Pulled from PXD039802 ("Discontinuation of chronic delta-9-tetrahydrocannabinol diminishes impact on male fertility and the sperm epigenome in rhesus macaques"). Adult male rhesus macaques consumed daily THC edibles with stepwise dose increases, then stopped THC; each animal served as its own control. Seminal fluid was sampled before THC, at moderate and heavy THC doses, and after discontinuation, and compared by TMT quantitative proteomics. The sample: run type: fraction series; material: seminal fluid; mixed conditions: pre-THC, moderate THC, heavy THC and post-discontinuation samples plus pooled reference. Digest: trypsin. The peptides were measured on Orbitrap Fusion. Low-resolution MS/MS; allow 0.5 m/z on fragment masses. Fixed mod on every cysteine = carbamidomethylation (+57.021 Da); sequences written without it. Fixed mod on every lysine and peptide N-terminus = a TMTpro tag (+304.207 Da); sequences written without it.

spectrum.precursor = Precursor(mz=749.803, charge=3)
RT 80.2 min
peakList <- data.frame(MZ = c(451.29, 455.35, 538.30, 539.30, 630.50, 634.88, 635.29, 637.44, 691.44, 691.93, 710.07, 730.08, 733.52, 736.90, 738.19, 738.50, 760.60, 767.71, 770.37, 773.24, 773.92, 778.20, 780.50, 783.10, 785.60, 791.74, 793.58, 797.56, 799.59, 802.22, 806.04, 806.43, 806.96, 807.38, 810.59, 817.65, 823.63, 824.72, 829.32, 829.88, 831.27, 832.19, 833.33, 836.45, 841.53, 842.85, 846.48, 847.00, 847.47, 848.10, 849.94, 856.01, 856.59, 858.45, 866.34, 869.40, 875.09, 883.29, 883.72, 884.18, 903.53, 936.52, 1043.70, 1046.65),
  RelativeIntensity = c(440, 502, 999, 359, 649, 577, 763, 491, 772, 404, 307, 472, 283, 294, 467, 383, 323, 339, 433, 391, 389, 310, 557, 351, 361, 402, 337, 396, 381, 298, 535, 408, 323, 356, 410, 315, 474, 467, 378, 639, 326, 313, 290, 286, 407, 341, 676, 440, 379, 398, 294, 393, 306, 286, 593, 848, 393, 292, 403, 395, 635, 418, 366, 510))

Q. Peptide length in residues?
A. 12 amino acid residues.

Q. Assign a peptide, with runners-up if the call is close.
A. GKDVFIIQTVSK
Estimated probability: 0.99

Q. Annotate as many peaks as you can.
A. 451.29 y(1), 538.30 y(2), 637.44 y(3), 738.50 y(4), 866.34 y(5), 634.88 b(6) 2+, 691.44 b(7) 2+, 806.04 b(9) 2+, 539.30 y(2) isotope

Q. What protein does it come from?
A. Phosphoribosyl pyrophosphate synthase-associated protein 2 (PRPSAP2, A0A5F8ALD5), residues 69 to 80.